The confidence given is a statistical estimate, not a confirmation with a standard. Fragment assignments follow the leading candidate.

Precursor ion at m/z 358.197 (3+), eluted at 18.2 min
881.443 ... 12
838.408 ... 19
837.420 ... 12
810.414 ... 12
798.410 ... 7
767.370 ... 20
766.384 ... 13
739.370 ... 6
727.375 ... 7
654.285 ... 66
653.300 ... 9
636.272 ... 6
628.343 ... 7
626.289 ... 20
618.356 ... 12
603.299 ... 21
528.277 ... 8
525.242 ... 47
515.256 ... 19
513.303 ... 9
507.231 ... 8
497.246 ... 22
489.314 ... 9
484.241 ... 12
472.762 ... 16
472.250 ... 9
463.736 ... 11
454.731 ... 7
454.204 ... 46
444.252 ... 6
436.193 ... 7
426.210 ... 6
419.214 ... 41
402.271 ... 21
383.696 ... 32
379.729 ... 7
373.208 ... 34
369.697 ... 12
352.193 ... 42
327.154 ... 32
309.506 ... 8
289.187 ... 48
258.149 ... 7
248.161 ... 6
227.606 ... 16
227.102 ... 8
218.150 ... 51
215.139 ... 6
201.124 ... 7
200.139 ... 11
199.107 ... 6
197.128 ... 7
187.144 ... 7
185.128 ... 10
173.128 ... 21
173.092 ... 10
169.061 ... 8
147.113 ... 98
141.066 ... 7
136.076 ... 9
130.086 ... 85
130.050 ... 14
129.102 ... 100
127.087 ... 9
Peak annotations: 129.102: y1-H2O; 130.086: y1-NH3; 147.113: y1; 169.061: b2-NH3; 185.128: internal-LA; 200.139: y2-H2O; 201.124: y2-NH3; 218.150: y2; 227.606: b4-NH3 2+; 289.187: y3; 327.154: b6-H2O 2+; 352.193: precursor-H2O 3+; 379.729: y7 2+; 383.696: b7-H2O 2+; 402.271: y4; 419.214: b8-H2O 2+; 444.252: y8 2+; 454.204: b4-NH3; 454.731: b9-H2O 2+; 463.736: b9 2+; 472.762: y9 2+; 513.303: y5-H2O; 525.242: b5-NH3; 653.300: b6-H2O; 654.285: b6-NH3; 766.384: b7-H2O; 767.370: b7-NH3; 837.420: b8-H2O; 838.408: b8-NH3
Proposed peptide: QGERAELAAK [99%]
Modified residues: none
Formula: C44H77N15O16
Calculated monoisotopic mass: 1071.5673 Da
Share of listed intensity explained: 70%
Bond coverage: 7 of 9
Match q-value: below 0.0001
Protein: Nuclear receptor-binding protein homolog (LOC113508812, A0A7E5X4W5)
Organism: Trichoplusia ni
Neutral mass: 1071.569 Da

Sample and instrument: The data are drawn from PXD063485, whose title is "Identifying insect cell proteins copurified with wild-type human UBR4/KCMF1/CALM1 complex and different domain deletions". In terms of species, the sample is from Trichoplusia ni. The sample: strain: High Five cells; material: purified recombinant human UBR4/KCMF1/CALM1 complex with copurified insect proteins; extract: HisTrap affinity and size-exclusion purification. The proteins were cleaved with trypsin. Fragmentation: HCD; instrument: Orbitrap Exploris 480.